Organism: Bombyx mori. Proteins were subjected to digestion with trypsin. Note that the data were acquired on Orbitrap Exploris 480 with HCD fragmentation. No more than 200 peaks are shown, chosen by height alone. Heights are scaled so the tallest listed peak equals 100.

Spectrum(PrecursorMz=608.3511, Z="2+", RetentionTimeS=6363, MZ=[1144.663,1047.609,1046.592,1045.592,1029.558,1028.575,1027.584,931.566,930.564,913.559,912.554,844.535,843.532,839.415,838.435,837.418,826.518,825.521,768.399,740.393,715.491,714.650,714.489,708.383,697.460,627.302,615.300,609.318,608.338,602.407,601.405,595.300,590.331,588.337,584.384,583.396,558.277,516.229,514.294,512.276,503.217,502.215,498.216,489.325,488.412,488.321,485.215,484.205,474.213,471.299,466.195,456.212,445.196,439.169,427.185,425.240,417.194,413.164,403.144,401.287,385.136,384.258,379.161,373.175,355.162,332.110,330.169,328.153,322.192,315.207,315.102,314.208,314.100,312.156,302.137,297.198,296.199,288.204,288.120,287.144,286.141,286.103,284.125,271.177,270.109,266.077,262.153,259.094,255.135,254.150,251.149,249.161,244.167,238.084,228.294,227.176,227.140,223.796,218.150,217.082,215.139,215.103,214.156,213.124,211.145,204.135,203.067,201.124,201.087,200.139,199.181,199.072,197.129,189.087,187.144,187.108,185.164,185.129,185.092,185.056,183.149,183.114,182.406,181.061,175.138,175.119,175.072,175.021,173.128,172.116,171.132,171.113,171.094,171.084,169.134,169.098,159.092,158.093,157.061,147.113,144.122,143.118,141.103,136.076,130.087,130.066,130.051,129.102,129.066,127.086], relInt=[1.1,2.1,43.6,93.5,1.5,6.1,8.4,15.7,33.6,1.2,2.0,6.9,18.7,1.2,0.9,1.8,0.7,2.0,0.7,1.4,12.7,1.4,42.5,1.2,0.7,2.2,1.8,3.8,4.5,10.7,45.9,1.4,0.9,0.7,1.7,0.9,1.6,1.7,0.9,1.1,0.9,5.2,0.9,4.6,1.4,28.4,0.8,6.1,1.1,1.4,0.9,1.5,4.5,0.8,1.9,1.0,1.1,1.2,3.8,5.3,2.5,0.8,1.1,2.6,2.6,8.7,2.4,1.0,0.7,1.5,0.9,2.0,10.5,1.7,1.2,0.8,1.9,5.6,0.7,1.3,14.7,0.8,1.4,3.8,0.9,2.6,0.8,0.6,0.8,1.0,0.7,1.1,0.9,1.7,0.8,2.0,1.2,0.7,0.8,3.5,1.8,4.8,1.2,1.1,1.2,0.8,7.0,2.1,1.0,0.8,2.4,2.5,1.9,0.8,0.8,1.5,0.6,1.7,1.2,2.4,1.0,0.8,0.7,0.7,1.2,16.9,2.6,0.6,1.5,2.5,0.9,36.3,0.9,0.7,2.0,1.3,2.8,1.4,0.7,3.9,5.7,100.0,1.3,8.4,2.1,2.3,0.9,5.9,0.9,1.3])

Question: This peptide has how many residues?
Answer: Residues: 11.

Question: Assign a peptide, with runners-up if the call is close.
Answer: AVDSEILSILR (0.99)

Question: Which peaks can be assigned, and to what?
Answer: 143.118 a2, 144.122 a2 isotope, 158.093 y1-NH3, 171.113 b2, 172.116 b2 isotope, 173.128 int LS-CO, 175.072 int DS-CO, 175.119 y1, 183.114 int LS-H2O, 185.056 int DS-H2O, 187.108 int VD-CO, 189.087 int SE-CO, 199.072 int SE-H2O, 199.181 int IL-CO, 201.124 int LS, 203.067 int DS, 215.103 int VD, 217.082 int SE, 227.176 int IL, 271.177 y2-NH3, 284.125 int VDS-H2O, 286.141 b3, 287.144 b3 isotope, 288.204 y2, 296.199 int ILS-H2O, 302.137 int VDS, 312.156 int SEI-H2O, 314.100 int DSE-H2O, 314.208 int ILS, 315.102 int DSE-H2O isotope, 330.169 int SEI, 332.110 int DSE, 355.162 b4-H2O, 373.175 b4, 384.258 y3-NH3, 401.287 y3, 445.196 int DSEI, 471.299 y4-NH3, 484.205 b5-H2O, 488.321 y4, 489.325 y4 isotope, 502.215 b5, 503.217 b5 isotope, 514.294 y9-H2O 2+, 583.396 y5-H2O, 584.384 y5-NH3, 601.405 y5, 602.407 y5 isotope, 615.300 b6, 697.460 y6-NH3, 714.489 y6, 715.491 y6 isotope, 825.521 y7-H2O, 826.518 y7-H2O isotope, 843.532 y7, 844.535 y7 isotope, 912.554 y8-H2O, 913.559 y8-H2O isotope, 930.564 y8, 931.566 y8 isotope, 1027.584 y9-H2O, 1045.592 y9, 1046.592 y9 isotope, 1144.663 y10

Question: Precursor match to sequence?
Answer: The calculated m/z comes out at 608.3508, for an error of +0.5 ppm.

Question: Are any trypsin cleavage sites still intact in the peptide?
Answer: No site was missed.

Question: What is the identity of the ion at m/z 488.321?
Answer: You are looking at y4 at m/z 488.321, which corresponds to the last 4 residues (SILR), charge 1+.